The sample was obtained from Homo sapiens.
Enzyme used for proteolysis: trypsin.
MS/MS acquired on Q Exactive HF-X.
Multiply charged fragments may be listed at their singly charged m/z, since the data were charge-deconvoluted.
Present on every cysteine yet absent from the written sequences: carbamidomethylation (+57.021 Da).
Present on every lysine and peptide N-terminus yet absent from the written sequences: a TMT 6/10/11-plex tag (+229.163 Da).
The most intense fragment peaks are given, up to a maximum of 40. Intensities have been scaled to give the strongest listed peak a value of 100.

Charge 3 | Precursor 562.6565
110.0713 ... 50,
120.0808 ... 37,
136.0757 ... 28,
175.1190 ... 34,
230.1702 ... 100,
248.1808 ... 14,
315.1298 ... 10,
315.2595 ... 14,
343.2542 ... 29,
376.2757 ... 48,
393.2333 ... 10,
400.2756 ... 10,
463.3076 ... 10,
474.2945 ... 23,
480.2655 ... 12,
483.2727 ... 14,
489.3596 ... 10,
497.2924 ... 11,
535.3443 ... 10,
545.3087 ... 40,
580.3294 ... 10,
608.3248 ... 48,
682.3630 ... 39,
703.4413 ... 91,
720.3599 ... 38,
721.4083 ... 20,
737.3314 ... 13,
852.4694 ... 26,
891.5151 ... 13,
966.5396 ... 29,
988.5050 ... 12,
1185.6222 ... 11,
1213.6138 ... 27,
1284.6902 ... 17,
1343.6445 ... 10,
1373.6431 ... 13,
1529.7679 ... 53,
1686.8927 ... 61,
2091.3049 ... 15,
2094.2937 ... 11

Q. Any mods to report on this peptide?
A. Negative.

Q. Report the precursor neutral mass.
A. Using (m/z − 1.00728) × 3, the mass is 1684.948 Da.

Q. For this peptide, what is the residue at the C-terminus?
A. That is arginine (R).

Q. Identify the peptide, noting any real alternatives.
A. YSQLLGLHEQLR (confidence 0.99)

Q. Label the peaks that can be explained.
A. 110.0713 imm. H, 136.0757 imm. Y, 175.1190 y1, 230.1702 tag ion, 393.2333 b1, 480.2655 b2, 545.3087 y4, 580.3294 a3, 608.3248 b3, 682.3630 y5, 721.4083 b4, 852.4694 y7, 891.5151 b6

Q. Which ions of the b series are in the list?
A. b1, b2, b3, b4 and b6.

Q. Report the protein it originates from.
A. Sorting nexin-17 (SNX17, Q15036), residues 37 to 48.

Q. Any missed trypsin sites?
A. There are none.